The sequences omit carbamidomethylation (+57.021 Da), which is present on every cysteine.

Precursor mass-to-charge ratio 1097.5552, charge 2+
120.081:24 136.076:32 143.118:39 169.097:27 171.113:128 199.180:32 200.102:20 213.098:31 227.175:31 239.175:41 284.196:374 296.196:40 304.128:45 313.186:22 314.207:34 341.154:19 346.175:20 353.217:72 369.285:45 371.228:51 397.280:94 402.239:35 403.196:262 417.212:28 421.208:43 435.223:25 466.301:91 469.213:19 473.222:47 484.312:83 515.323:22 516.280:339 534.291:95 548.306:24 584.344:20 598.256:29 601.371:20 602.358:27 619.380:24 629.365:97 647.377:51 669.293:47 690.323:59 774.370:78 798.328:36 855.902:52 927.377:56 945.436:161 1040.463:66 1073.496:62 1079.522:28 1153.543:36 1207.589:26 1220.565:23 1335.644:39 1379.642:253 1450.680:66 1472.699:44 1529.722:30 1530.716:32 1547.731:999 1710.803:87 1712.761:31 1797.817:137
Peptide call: AVLISYPAPEILEEAEQGAHG
Estimated confidence: 0.99
Modifications: none | Monoisotopic mass: 2193.0954 Da | Precursor mass error: +0.2 ppm | Matched intensity: 66% | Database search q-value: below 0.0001 | Neutral mass: 2193.096 Da
Explained peaks: 136.08: imm. Y | 143.12: a2 | 169.10: PA internal | 171.11: b2 | 199.18: LI-CO internal | 213.10: y2 | 227.18: LI internal | 284.20: b3 | 296.20: LIS-H2O internal | 314.21: LIS internal | 341.15: y4 | 369.29: a4 | 397.28: b4 | 466.30: b5-H2O | 469.21: y5 | 484.31: b5 | 598.26: y6 | 619.38: a6 | 629.37: b6-H2O | 647.38: b6 | 669.29: y7 | 690.32: y13^2 | 774.37: y15^2 | 855.90: y16^2 | 927.38: y9 | 1040.46: y10 | 1153.54: y11 | 1379.64: y13 | 1450.68: y14 | 1529.72: y15-H2O | 1530.72: y15-NH3 | 1547.73: y15 | 1710.80: y16 | 1797.82: y17

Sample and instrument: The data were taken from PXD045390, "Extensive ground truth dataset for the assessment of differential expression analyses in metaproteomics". The protein sample was treated with trypsin for digestion. Peptides were fragmented with HCD and the spectra were recorded on Orbitrap Exploris 480.